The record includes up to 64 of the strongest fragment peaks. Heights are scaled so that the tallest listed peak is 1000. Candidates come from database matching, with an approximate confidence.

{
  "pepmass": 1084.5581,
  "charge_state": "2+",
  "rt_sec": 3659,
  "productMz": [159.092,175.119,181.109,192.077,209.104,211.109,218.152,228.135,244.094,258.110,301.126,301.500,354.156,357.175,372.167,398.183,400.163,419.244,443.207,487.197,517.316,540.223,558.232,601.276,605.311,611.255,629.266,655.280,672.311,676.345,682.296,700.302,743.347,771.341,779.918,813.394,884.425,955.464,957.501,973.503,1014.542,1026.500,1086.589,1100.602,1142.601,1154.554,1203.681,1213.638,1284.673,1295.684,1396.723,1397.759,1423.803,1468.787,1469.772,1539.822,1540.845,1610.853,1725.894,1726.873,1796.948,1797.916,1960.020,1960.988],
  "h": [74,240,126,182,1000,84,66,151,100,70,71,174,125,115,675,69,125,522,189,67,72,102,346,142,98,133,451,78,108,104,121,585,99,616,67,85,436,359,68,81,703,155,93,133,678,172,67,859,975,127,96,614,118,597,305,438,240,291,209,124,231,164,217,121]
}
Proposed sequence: AHYADAAALAAGAPQLAADMLR
Conf.: 99%
Lower-ranked matches: n/a
Theoretical neutral mass: 2167.0844 Da
Error: +7.9 ppm
Bond coverage: 15 of 21
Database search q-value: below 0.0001
Order not shown by the fragments: A1-H2, G12-A13, P14-L16, A18-D19, M20-L21
Interpreted peaks:
  175.119 y1
  419.244 y3
  605.311 y5
  676.345 y6
  1014.542 y9
  1142.601 y11
  1213.638 y12
  1284.673 y13
  1397.759 y14
  1468.787 y15
  1539.822 y16
  1610.853 y17
  1725.894 y18
  1796.948 y19
  1960.020 y20
  209.104 b2
  372.167 b3
  443.207 b4
  558.232 b5
  629.266 b6
  700.302 b7
  771.341 b8
  884.425 b9
  955.464 b10
  1026.500 b11
  1154.554 b13
  354.156 b3-H2O
  540.223 b5-H2O
  611.255 b6-H2O
  682.296 b7-H2O
  181.109 a2
  601.276 a6
  672.311 a7
  743.347 a8
  258.110 internal ADA
  487.197 internal HYAD

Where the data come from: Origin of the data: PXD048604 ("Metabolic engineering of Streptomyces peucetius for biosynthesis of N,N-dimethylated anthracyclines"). Sample from Streptomyces peucetius subsp. caesius. enzyme=trypsin. MS2 spectra: HCD, acquired on Q Exactive HF.